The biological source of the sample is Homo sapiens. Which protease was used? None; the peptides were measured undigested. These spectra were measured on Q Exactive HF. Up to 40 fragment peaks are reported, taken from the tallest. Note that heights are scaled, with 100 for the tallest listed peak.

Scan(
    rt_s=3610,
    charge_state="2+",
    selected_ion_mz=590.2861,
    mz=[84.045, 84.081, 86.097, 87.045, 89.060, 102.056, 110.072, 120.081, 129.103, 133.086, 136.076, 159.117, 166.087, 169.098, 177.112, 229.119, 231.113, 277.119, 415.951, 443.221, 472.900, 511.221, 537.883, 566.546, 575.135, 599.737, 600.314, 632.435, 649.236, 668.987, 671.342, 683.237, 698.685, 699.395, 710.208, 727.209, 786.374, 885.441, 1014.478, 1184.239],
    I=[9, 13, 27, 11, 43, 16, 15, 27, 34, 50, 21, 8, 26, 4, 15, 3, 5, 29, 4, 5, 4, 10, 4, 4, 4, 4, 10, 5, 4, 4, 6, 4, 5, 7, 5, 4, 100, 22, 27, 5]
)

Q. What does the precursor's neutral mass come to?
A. With 1.00728 as the proton mass, (m/z − 1.00728) × 2 = 1178.558 Da.

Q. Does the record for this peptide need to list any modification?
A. No, nothing to report.

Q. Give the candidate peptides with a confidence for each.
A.
#1 GRVTGEADVEF 0.99

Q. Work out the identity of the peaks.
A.
m/z 786.374: b8
m/z 277.119: y2-H2O
m/z 1014.478: b10
m/z 120.081: immonium F
m/z 166.087: y1
m/z 885.441: b9
m/z 102.056: immonium E
m/z 600.314: b6
m/z 84.045: immonium E-H2O
m/z 671.342: b7
m/z 443.221: b9^2+
m/z 229.119: internal VE

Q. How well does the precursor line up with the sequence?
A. The computed m/z is 590.2857; the error is therefore +0.7 ppm.

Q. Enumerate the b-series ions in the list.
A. b6, b7, b8, b9 and b10.

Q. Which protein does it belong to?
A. Heterogeneous nuclear ribonucleoprotein H (HNRNPH1, P31943), residues 325 to 335 (shared; other genes: 2).